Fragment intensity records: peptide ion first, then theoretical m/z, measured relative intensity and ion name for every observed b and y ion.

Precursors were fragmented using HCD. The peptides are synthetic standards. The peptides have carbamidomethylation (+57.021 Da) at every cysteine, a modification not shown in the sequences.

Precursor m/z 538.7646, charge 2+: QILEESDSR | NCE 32
175.119 Th, 50 <y1>
242.150 Th, 150 <b2>
262.151 Th, 870 <y2>
355.234 Th, 30 <b3>
377.178 Th, 50 <y3>
418.193 Th, 20 <y7^2+>
464.210 Th, 270 <y4>
593.253 Th, 550 <y5>
722.295 Th, 650 <y6>
835.379 Th, 1000 <y7>
948.463 Th, 50 <y8>

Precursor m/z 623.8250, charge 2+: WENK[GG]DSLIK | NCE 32
147.113 Th, 880 <y1>
260.197 Th, 450 <y2>
316.129 Th, 390 <b2>
373.281 Th, 100 <y3>
409.243 Th, 30 <y6^2+>
430.172 Th, 60 <b3>
460.313 Th, 540 <y4>
466.264 Th, 80 <y7^2+>
530.785 Th, 20 <y8^2+>
575.340 Th, 530 <y5>
787.337 Th, 50 <b5>
817.478 Th, 270 <y6>
931.521 Th, 1000 <y7>
987.453 Th, 150 <b7>
1060.563 Th, 600 <y8>
1100.537 Th, 60 <b8>

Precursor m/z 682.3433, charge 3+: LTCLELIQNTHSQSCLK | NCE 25
147.113 Th, 20 <y1>
215.139 Th, 240 <b2>
260.197 Th, 20 <y2>
375.170 Th, 130 <b3>
430.208 Th, 20 <y7^2+>
480.732 Th, 10 <y8^2+>
488.254 Th, 60 <b4>
507.260 Th, 20 <y4>
537.753 Th, 60 <y9^2+>
601.783 Th, 180 <y10^2+>
617.296 Th, 80 <b5>
635.318 Th, 10 <y5>
658.325 Th, 330 <y11^2+>
714.867 Th, 410 <y12^2+>
722.350 Th, 40 <y6>
730.380 Th, 60 <b6>
779.388 Th, 800 <y13^2+>
835.930 Th, 590 <y14^2+>
843.464 Th, 20 <b7>
859.409 Th, 30 <y7>
915.945 Th, 1000 <y15^2+>
960.457 Th, 20 <y8>
966.469 Th, 240 <y16^2+>
1074.500 Th, 30 <y9>
1202.558 Th, 30 <y10>

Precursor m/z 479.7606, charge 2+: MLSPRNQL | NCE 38
132.102 Th, 40 <y1>
245.132 Th, 140 <b2>
314.182 Th, 10 <y5^2+>
332.164 Th, 40 <b3>
374.203 Th, 10 <y3>
530.305 Th, 50 <y4>
627.357 Th, 430 <y5>
699.361 Th, 10 <b6>
714.389 Th, 1000 <y6>
827.473 Th, 280 <y7>

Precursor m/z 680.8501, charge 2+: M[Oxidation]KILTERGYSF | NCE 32
166.086 Th, 60 <y1>
253.118 Th, 80 <y2>
276.138 Th, 380 <b2>
389.222 Th, 380 <b3>
502.306 Th, 50 <b4>
554.795 Th, 30 <b9^2+>
598.311 Th, 50 <b10^2+>
607.332 Th, 70 <y10^2+>
629.304 Th, 60 <y5>
758.347 Th, 100 <y6>
859.394 Th, 440 <y7>
972.479 Th, 1000 <y8>
1085.563 Th, 660 <y9>
1108.582 Th, 10 <b9>
1213.658 Th, 40 <y10>

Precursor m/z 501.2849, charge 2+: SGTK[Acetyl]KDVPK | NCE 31
145.061 Th, 60 <b2>
147.113 Th, 240 <y1>
244.166 Th, 1000 <y2>
246.108 Th, 30 <b3>
343.234 Th, 230 <y3>
378.734 Th, 70 <y6^2+>
416.214 Th, 50 <b4>
428.232 Th, 30 <b8^2+>
429.258 Th, 220 <y7^2+>
457.769 Th, 190 <y8^2+>
458.261 Th, 120 <y4>
544.309 Th, 50 <b5>
586.356 Th, 190 <y5>
659.336 Th, 370 <b6>
756.461 Th, 130 <y6>
758.404 Th, 710 <b7>
855.457 Th, 30 <b8>
857.509 Th, 60 <y7>